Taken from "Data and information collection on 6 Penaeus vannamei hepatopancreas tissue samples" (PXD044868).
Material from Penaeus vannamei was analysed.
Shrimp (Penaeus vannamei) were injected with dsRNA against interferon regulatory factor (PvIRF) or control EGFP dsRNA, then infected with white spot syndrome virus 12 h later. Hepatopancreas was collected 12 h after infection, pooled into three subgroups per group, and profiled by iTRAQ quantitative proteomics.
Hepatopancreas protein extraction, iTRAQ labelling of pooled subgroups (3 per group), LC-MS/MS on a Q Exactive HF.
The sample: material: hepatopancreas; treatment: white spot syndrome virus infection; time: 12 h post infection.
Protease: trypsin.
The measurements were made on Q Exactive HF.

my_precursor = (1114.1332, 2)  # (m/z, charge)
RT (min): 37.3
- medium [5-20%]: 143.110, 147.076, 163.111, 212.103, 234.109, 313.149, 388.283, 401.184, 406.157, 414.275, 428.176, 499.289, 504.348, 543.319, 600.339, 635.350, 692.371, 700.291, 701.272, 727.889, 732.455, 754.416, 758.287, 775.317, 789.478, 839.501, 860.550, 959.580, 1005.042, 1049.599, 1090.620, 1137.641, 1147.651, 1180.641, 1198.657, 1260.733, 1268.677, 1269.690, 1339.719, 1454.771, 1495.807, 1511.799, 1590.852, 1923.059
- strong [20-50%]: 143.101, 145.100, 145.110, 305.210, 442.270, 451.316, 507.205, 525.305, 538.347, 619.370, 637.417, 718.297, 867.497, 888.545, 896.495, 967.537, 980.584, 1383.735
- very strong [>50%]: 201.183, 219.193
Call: K[iTRAQ8plex]ADIGVAMGIAGSDVSK[iTRAQ8plex] (98%)
Mass error: +0.7 ppm; Matched intensity: 32%; Backbone bonds with an ion: 13 of 16; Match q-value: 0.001
Matched peaks:
m/z 305.210: intact tag
m/z 451.316: y1
m/z 504.348: b2
m/z 538.347: y2
m/z 619.370: b3
m/z 637.417: y3
m/z 732.455: b4
m/z 789.478: b5
m/z 860.550: a6
m/z 888.545: b6
m/z 896.495: y6
m/z 959.580: b7
m/z 967.537: y7
m/z 1090.620: b8
m/z 1137.641: y9
m/z 1147.651: b9
m/z 1260.733: b10
m/z 1268.677: y10
m/z 1269.690: y10 isotope
m/z 1339.719: y11
m/z 1495.807: y13
m/z 1590.852: b14